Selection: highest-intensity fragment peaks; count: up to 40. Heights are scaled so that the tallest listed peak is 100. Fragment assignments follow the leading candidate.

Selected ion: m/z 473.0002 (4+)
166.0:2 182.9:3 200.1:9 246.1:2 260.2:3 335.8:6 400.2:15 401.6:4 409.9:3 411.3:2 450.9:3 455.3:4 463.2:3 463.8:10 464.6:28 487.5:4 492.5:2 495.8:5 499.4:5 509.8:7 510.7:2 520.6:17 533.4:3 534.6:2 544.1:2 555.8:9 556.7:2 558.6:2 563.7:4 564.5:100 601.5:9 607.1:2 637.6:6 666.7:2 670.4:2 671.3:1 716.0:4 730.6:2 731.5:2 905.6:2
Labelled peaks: -
Likeliest peptide: unassigned

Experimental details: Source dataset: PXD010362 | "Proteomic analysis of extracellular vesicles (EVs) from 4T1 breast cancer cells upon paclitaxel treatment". In terms of species, the sample is from Mus musculus. Sample details: strain: 4T1; material: extracellular vesicles; treatment: paclitaxel; time: 72 h; medium: EV-depleted medium with 5% FBS. Mass spectrometer used: LTQ Orbitrap Elite. Fragments were measured at unit resolution, so match them within 0.5 m/z.